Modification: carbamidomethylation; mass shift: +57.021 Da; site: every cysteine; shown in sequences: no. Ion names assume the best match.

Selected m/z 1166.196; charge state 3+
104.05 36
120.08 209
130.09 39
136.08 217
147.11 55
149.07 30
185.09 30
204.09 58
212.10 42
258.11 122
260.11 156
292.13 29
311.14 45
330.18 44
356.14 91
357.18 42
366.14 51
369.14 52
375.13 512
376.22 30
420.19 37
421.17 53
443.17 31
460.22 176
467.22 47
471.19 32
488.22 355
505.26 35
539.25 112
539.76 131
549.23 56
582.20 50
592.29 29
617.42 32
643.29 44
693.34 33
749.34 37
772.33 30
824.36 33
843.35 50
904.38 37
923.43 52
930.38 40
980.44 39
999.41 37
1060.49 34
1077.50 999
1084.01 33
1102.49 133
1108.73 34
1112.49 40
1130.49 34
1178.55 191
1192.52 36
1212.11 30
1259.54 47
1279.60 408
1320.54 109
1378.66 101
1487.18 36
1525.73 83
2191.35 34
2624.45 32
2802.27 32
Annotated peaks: 104.05 -> immonium M, 120.08 -> immonium F, 130.09 -> y1-NH3, 136.08 -> immonium Y, 147.11 -> y1, 258.11 -> QE internal, 260.11 -> b2, 292.13 -> YQ internal, 311.14 -> YF internal, 356.14 -> PEE internal, 357.18 -> QDL internal, 375.13 -> b3, 376.22 -> y3, 420.19 -> YQQ internal, 421.17 -> EYQ internal, 443.17 -> PEES internal, 460.22 -> a4, 471.19 -> b4-NH3, 488.22 -> b4, 505.26 -> y4, 539.25 -> y10++, 539.76 -> y10++ iso1, 549.23 -> EYQQ internal, 592.29 -> y5, 643.29 -> PEESSL internal, 693.34 -> y6, 843.35 -> b7, 923.43 -> y8, 930.38 -> b8, 980.44 -> y9, 999.41 -> b9-H2O, 1077.50 -> y10, 1112.49 -> b10-H2O, 1130.49 -> b10, 1178.55 -> y11, 1259.54 -> b11, 1279.60 -> y12, 1378.66 -> y13, 1525.73 -> y14
Peptide matches:
1) MQDLPEESSLEYQQEYFVTTPGTETSETQK selected as M+1 (0.90)
Mods: none; Calculated mass: 3494.5559 Da; Share of listed intensity explained: 81%; Bond coverage: 19 of 29; Species: Homo sapiens

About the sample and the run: Sampled organism(s): Homo sapiens. Conditions of this sample: method: strong cation exchange fractionation; extract: strong cation exchange peptide fraction; fraction: SCX fraction 3. The protease here was trypsin. Fragmentation technique: HCD.